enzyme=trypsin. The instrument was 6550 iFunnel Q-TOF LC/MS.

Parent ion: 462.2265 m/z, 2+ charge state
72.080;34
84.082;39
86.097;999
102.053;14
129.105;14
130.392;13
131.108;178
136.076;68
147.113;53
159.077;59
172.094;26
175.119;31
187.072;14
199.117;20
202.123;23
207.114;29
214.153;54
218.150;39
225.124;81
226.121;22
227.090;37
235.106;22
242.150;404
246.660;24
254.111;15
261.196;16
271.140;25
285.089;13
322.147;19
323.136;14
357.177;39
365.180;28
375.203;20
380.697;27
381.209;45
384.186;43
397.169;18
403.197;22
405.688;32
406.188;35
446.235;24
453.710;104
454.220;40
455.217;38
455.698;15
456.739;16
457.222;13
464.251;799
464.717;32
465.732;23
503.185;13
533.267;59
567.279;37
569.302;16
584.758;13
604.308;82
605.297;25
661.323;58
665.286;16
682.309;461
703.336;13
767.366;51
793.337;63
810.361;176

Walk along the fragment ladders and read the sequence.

Precursor neutral mass is 922.438 Da (m/z 462.2265, charge state 2+).

y ladder as read from the C-terminus, with water plus a proton (19.018) as the base:
y1 147.113: +128.095 = K
y2 218.150: +71.037 = A
y3 381.209: +163.059 = Y
y(n) 567.279: +186.070 = possibly W, or A + D, or E + G (order not shown)
y(n) 682.309: +115.030 = D
y(n) 810.361: +128.052 = Q
How far from the last y ion to MH+? 113.08 = L/I

We read the b series from the N-terminus, starting from a proton (1.007):
b2 242.150: +241.143 = possibly L/I + Q (order not shown)
b3 357.177: +115.027 = D

The steps fix LQD(186.070 Da)YAK, where a mass stands for residues that they leave open. Any L could be I.

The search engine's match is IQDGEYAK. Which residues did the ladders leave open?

The gap of 186.070 is GE, calculated 186.064.
Total: 922.440 Da calculated, 922.438 Da from the precursor.

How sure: 90%
Assigned peaks: 84.082 is immonium K-NH3, 86.097 is immonium L/I, 136.076 is immonium Y, 147.113 is y1, 159.077 is internal GE-CO, 187.072 is internal GE, 207.114 is internal YA-CO, 214.153 is a2, 218.150 is y2, 225.124 is b2-NH3, 235.106 is internal YA, 242.150 is b2, 357.177 is b3, 381.209 is y3, 397.169 is b4-NH3, 405.688 is y7++, 453.710 is precursor-NH3++, 567.279 is y5, 665.286 is y6-NH3, 682.309 is y6, 793.337 is y7-NH3, 810.361 is y7